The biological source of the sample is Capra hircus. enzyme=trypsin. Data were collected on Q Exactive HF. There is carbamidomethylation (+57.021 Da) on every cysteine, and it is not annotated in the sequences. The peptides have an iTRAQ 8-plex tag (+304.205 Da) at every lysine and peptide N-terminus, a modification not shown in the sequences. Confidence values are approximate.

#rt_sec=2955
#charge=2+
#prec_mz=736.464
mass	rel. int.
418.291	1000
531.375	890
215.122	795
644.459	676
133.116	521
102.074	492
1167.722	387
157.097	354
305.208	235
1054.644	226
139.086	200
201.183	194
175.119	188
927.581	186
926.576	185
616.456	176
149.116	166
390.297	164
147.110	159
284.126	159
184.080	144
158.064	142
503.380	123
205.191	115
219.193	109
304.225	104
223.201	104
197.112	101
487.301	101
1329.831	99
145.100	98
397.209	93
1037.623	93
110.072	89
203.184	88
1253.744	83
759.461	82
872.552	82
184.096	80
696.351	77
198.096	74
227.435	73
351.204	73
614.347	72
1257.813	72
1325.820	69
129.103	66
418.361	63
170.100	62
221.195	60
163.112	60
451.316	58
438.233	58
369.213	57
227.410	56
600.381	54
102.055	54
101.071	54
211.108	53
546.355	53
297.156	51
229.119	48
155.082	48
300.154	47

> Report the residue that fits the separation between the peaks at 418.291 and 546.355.
With a residue mass of 128.059, glutamine (Q) matches the gap of 128.064.

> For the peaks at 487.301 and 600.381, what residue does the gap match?
Observed difference: 113.080. Matching residue: leucine or isoleucine (L/I). Residue mass: 113.084.

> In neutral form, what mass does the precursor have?
Result 1470.913 Da; calc: (m/z − 1.00728) × 2.

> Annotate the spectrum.
Imm-Q: 101.071
y(1): 175.119
a(1): 390.297
b(1): 418.291
y(4): 487.301
b(2): 546.355
y(5): 600.381
b(5): 759.461
b(6): 872.552
y(9): 926.576
y(9) isotope: 927.581
y(10)-NH3: 1037.623
y(10): 1054.644

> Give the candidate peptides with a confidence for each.
LQGGVLLAQIR
Certainty: firm

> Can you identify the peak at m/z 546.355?
The ion b(2) accounts for m/z 546.355: the first 2 residues (LQ), charge 1+.

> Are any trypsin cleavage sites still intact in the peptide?
No site was missed.

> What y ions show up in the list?
y1, y4, y5, y9 and y10.